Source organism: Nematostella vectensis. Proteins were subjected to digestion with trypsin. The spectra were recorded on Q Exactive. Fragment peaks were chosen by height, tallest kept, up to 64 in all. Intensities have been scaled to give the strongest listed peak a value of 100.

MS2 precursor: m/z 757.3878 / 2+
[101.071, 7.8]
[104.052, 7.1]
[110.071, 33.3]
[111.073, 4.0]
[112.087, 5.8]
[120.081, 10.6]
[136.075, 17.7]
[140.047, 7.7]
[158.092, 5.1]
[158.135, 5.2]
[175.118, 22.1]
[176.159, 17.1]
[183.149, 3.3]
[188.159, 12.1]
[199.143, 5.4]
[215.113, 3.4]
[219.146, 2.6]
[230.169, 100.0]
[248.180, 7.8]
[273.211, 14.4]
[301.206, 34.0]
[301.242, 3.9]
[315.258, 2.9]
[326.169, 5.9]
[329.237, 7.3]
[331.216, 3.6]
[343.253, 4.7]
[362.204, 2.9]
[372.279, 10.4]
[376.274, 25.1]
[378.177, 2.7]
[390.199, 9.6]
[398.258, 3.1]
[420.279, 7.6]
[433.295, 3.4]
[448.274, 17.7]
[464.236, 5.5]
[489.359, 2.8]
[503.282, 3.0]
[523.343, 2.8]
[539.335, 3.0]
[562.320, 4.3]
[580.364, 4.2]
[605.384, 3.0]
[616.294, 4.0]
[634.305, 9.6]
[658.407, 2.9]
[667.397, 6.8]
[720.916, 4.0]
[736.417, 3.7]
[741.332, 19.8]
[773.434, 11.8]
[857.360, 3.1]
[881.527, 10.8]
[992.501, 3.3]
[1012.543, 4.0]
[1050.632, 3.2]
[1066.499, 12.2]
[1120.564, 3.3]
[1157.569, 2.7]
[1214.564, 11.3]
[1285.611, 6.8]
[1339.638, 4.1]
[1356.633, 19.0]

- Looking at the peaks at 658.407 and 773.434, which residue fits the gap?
  The peaks are 115.027 apart, matching aspartate (D) with residue mass 115.027.

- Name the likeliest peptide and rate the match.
  * [+229.1629]-AFPLDMSQYGR, 0.98

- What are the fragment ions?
  101.071: Imm-Q | 104.052: Imm-M | 112.087: Imm-R-NH3 | 120.081: Imm-F | 136.075: Imm-Y | 158.092: y1-NH3 | 175.118: y1 | 215.113: y2-NH3 | 230.169: intact tag | 273.211: a1 | 301.206: b1 | 326.169: internal-PLD | 378.177: y3-NH3 | 420.279: a2 | 448.274: b2 | 658.407: b4 | 741.332: y6 | 773.434: b5 | 1066.499: y9 | 1339.638: b10

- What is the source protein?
  Choline/carnitine acyltransferase domain-containing protein (NEMVEDRAFT_v1g167183, A7S6T0), residues 221 to 231.